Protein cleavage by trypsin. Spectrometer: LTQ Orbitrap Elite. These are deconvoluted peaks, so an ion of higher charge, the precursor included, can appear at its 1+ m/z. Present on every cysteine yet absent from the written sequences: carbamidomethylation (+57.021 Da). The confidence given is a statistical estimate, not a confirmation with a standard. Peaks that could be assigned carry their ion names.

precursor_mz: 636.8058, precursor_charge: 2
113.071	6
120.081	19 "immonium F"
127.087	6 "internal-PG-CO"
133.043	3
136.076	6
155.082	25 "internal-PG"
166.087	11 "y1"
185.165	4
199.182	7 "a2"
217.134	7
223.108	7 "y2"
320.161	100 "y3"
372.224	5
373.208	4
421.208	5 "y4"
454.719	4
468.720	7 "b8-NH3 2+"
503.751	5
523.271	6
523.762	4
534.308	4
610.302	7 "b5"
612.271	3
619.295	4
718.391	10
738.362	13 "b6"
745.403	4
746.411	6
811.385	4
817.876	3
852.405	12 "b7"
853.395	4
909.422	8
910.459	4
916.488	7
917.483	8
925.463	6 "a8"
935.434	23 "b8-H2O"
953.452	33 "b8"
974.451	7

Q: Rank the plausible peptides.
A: LLDHMQNTPGF, probability 0.99

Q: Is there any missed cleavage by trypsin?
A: None.